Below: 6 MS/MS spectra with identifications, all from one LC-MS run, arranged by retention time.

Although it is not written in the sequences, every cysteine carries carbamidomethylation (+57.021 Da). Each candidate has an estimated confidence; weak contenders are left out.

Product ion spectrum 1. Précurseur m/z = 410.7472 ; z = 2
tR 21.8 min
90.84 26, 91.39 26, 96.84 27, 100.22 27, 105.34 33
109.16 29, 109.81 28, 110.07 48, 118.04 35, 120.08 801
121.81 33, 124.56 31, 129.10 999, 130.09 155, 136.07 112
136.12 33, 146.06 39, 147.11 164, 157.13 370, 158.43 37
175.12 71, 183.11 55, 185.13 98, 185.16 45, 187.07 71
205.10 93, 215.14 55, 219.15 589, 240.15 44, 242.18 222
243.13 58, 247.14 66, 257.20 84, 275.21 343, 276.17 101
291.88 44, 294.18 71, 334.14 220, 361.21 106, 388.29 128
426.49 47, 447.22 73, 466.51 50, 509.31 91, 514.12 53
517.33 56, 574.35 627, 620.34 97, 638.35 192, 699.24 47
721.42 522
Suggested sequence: VFGELKK
Certainty: 99%
Molecular formula: C39H65N9O10
Bond coverage: 6 of 6
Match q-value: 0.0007
Source protein: Beta-lactamase peptidase family S12 (Fjoh_0498, A5FMN3)
Species: Flavobacterium johnsoniae
Order not fixed by the main ion series: none
Labelled peaks:
imm F	120.08
y_1-H2O	129.10
y_1-NH3	130.09
y_1	147.11
int. GE	187.07
int. FG	205.10
int. EL-CO	215.14
a_2	219.15
int. LK	242.18
int. EL	243.13
b_2	247.14
y_2-H2O	257.20
y_2	275.21
a_3	276.17
int. FGE	334.14
y_6++	361.21
y_3	388.29
int. FGEL	447.22
y_4	517.33
y_5	574.35
y_6	721.42

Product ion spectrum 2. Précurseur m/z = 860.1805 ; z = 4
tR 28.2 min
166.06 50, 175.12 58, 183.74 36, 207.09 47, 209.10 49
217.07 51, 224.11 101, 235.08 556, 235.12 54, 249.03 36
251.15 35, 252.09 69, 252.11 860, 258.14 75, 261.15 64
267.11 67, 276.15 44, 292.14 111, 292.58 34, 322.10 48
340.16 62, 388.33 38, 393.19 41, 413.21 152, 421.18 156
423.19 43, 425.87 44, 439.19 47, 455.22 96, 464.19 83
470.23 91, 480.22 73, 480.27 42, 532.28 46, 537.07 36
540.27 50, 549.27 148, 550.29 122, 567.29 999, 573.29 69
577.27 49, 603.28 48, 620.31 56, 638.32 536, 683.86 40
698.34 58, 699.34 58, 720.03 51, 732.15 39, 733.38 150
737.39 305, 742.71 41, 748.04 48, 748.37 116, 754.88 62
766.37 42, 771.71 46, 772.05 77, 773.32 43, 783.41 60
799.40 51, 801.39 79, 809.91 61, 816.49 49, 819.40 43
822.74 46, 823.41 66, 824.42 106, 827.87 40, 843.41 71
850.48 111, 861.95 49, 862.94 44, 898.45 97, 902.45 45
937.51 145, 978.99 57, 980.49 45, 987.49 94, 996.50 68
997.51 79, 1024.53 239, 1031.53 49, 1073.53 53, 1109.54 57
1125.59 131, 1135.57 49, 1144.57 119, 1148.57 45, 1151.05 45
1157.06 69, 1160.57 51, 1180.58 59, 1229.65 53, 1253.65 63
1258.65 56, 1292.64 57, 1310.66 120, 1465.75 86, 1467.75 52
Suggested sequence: NHPDNKLPHNIDLHAVTGPGGGATSSLVAPGHEK
Certainty: 99%
Molecular formula: C148H233N47O48
Bond coverage: 21 of 33
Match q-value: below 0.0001
Source protein: Copper-containing nitrite reductase (Fjoh_2418, A5FH74)
Species: Flavobacterium johnsoniae
Order not fixed by the main ion series: N1-H2, P3-D4, N5-L7, P8-I11, A15-G18, P19-G20, E33-K34
Labelled peaks:
int. HA	209.10
a_2	224.11
b_2-NH3	235.08
int. HP	235.12
int. LH	251.15
b_2	252.11
y_2-H2O	258.14
int. HE	267.11
y_2	276.15
int. PGH	292.14
int. PGGGA	340.16
y_3	413.21
int. PGHE	421.18
int. PDNK	455.22
b_4	464.19
y_4	470.23
int. HNID	480.22
b_14+++	549.27
y_5	567.29
int. PHNID	577.27
y_6-H2O	620.31
y_6	638.32
b_12++	698.34
y_23+++	720.03
y_7	737.39
b_22+++	748.04
b_22+++ M+1	748.37
b_13++	754.88
b_23+++	771.71
b_23+++ M+1	772.05
b_7-H2O	801.39
b_7	819.40
b_14++	823.41
y_8	850.48
b_8-H2O	898.45
y_9	937.51
b_18-NH3++	978.99
b_18++	987.49
y_10	1024.53
y_11	1125.59
b_23-NH3++	1148.57
b_23++	1157.06
y_13	1253.65
y_14-H2O	1292.64
y_14	1310.66

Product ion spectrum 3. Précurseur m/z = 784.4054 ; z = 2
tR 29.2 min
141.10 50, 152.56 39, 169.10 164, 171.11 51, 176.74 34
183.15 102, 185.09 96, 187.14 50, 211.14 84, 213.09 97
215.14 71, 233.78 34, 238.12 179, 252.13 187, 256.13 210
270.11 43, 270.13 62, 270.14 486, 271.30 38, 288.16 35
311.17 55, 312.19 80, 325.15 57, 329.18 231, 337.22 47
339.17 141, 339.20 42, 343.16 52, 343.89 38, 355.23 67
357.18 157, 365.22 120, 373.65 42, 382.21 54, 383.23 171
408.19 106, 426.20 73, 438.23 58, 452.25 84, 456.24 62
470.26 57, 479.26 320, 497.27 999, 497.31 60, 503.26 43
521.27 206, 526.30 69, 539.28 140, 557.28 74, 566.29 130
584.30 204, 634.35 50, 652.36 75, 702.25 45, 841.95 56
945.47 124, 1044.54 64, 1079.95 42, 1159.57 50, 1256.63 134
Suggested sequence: LPTPDVYANAHELK
Certainty: 90%
Molecular formula: C71H110N18O22
Bond coverage: 6 of 13
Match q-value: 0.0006
Source protein: 7-carboxy-7-deazaguanine synthase (queE, A5FMQ1)
Species: Flavobacterium johnsoniae
Order not fixed by the main ion series: L1-P2, Y7-A10, H11-K14
Labelled peaks:
a_2	183.15
b_2	211.14
b_3	312.19
y_4	526.30
y_8	945.47
y_9	1044.54
y_10	1159.57
y_11	1256.63

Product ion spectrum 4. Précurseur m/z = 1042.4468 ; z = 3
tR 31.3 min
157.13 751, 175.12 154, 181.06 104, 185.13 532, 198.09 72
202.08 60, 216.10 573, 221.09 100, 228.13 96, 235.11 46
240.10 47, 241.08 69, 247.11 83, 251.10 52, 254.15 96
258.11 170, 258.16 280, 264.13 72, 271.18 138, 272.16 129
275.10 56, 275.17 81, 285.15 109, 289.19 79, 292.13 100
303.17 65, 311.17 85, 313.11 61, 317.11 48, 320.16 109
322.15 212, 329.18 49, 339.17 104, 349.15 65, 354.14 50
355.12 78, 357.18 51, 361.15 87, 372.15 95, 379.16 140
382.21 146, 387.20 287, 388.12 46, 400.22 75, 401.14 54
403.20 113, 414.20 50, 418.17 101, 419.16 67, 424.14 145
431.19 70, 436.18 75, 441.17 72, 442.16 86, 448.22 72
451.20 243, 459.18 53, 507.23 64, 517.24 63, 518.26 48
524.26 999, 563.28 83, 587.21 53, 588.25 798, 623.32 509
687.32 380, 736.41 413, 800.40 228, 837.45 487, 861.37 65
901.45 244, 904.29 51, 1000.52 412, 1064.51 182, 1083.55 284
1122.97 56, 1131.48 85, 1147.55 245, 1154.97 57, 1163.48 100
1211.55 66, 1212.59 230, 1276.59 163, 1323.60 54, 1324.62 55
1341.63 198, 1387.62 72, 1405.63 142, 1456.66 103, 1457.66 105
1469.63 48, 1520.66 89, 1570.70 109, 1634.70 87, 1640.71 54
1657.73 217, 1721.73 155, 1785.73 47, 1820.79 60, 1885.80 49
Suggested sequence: ALSQYGVQENSYSNDEEM[Oxidation]YTLVHEM[Oxidation]R
Certainty: 99%
Molecular formula: C131H197N35O50S2
Bond coverage: 14 of 25
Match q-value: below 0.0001
Source protein: Fructose-bisphosphate aldolase class 1 (fda, A5FLD7)
Species: Flavobacterium johnsoniae
Order not fixed by the main ion series: A1-L2, G6-D15
Labelled peaks:
a_2	157.13
y_1	175.12
b_2	185.13
b_3-H2O	254.15
y_2-CH4SO	258.16
b_3	272.16
int. GVQ	285.15
int. LSQ-H2O	311.17
int. SND	317.11
int. YGV	320.16
y_2	322.15
int. LSQ	329.18
int. VQE-H2O	339.17
int. QYG	349.15
int. QEN-H2O	354.14
int. VQE	357.18
int. SQY-H2O	361.15
int. QEN	372.15
int. SQY	379.16
b_4-H2O	382.21
y_3-CH4SO	387.20
b_4	400.22
int. GVQE	414.20
int. SQYG	436.18
int. QYGV	448.22
y_3	451.20
int. QENS	459.18
y_4-CH4SO	524.26
b_5	563.28
y_4	588.25
y_5-CH4SO	623.32
y_5	687.32
y_6-CH4SO	736.41
y_6	800.40
y_7-CH4SO	837.45
y_7	901.45
y_8-CH4SO	1000.52
y_8	1064.51
y_9-CH4SO	1147.55
y_9	1211.55
y_10-CH4SO	1276.59
y_11-CH4SO	1405.63
y_11	1469.63
y_12-CH4SO	1520.66
y_13-CH4SO	1634.70
y_14-CH4SO	1721.73

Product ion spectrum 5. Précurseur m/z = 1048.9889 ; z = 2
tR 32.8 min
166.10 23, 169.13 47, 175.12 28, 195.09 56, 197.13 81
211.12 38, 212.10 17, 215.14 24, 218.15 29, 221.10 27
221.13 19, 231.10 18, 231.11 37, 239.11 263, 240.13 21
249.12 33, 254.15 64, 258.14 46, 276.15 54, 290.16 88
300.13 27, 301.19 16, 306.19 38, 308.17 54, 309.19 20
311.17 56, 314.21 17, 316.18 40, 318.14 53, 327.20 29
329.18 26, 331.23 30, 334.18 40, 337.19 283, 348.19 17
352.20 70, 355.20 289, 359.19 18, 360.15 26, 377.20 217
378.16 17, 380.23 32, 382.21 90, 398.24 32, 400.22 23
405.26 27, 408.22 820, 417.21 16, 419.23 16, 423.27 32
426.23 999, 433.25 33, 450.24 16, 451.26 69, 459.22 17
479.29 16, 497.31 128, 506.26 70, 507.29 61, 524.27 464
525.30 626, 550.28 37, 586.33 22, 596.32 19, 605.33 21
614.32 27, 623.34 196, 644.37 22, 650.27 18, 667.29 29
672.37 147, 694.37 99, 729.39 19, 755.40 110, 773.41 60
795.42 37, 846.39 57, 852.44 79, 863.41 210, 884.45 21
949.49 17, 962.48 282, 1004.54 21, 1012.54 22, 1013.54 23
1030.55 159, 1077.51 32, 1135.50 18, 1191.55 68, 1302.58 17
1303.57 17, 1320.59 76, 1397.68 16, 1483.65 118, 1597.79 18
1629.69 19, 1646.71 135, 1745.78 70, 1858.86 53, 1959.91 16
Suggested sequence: HTIVYYENDVPVGCGAFR
Certainty: 99%
Molecular formula: C94H137N25O28S
Bond coverage: 13 of 17
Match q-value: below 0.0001
Source protein: GCN5-related N-acetyltransferase (Fjoh_2119, A5FI30)
Species: Flavobacterium johnsoniae
Order not fixed by the main ion series: P11-V12, G13-C14, G15-F17
Labelled peaks:
y_1	175.12
a_2	211.12
b_2-H2O	221.10
b_2	239.11
int. PVG	254.15
int. TIV	314.21
b_3-H2O	334.18
b_3	352.20
a_4	423.27
b_4-H2O	433.25
y_4	450.24
b_4	451.26
a_5	586.33
b_5-H2O	596.32
b_5	614.32
y_6-NH3	650.27
y_6	667.29
y_8-NH3	846.39
y_8	863.41
y_9	962.48
y_10	1077.51
b_9	1135.50
y_11	1191.55
y_12-H2O	1302.58
y_12-NH3	1303.57
y_12	1320.59
y_13	1483.65
y_14-NH3	1629.69
y_14	1646.71
y_15	1745.78
y_16	1858.86
y_17	1959.91

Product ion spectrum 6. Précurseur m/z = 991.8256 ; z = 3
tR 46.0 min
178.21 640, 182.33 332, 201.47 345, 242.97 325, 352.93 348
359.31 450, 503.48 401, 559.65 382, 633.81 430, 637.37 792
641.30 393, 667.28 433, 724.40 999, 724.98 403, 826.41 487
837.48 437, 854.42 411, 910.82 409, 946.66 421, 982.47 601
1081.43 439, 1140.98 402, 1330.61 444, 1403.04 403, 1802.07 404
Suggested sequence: HDGAFLNVQGNLAFSTDSYVISPVFFK
Certainty: 90%
Molecular formula: C139H201N33O40
Bond coverage: 7 of 26
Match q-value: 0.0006
Source protein: Hydrogenase expression/formation protein HypE (Fjoh_3902, A5FD00)
Species: Flavobacterium johnsoniae
Order not fixed by the main ion series: H1-L6, N7-V8, G10-L12, A13-V20, P23-K27
Labelled peaks:
b_12++	633.81
y_5	637.37
b_6	641.30
y_6	724.40
a_8	826.41
y_7	837.48
b_8	854.42
b_9	982.47

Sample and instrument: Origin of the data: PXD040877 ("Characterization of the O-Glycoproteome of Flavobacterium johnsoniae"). This sample is of Flavobacterium johnsoniae UW101 origin. Recorded for this sample: strain: UW101; material: soluble fraction; extract: SDS-PAGE gel bands, trypsin digest. Cleavage enzyme: trypsin. Spectrometer: Orbitrap Fusion Lumos.